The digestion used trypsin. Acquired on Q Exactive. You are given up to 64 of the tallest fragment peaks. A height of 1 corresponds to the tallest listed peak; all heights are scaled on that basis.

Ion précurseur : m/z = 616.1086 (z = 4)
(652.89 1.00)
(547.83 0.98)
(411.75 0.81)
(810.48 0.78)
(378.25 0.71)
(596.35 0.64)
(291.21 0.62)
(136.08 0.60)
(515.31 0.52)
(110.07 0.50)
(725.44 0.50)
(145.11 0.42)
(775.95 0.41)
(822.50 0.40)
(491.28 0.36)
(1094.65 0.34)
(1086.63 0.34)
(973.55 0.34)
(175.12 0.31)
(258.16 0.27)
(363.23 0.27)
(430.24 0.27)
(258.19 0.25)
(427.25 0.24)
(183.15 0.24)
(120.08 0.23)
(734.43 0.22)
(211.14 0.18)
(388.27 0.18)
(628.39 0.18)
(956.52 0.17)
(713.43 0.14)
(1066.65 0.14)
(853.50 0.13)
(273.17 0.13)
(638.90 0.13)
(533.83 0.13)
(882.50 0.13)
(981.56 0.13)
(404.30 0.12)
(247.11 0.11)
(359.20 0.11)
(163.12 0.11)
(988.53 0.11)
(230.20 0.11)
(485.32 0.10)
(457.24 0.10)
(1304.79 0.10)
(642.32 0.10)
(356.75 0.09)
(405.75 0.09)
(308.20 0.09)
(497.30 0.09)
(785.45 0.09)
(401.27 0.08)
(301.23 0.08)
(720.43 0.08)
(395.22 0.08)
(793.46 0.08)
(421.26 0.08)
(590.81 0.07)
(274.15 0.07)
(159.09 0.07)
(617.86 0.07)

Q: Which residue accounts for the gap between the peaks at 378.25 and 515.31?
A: Difference 137.06, in line with histidine (H) (residue mass 137.06).

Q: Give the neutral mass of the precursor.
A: Multiplying (m/z − 1.00728) by 4 gives a neutral mass of 2460.405 Da.

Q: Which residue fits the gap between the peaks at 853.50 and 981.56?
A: The spacing of 128.06 matches glutamine (Q), whose residue mass is 128.06.

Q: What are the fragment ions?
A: {"110.07": "immonium H", "136.08": "immonium Y", "145.11": "tag ion", "183.15": "int. LP-28", "211.14": "int. LP", "258.16": "y3^2", "273.17": "b1", "291.21": "y1", "308.20": "int. PPL", "363.23": "y5^2", "378.25": "y2", "411.75": "y6^2", "427.25": "b6^2", "485.32": "b3", "491.28": "b7^2", "497.30": "y3-18", "515.31": "y3", "547.83": "b8^2", "596.35": "b9^2", "628.39": "y4", "652.89": "b10^2", "725.44": "y5", "734.43": "b11^2", "775.95": "b12-18^2", "822.50": "y6", "853.50": "b6", "981.56": "b7", "1066.65": "a8", "1086.63": "y18-17^2", "1094.65": "b8", "1304.79": "b10"}

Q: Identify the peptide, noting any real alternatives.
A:
- (+144.10)-QLVRPDQLPIYTAPPLHSK(+144.10), probability 99%

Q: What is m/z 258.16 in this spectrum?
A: The ion observed at m/z 258.16 is y3^2. It represents the last 3 residues (HSK), charge 2+.

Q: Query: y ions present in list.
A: y1, y2, y3, y4, y5 and y6.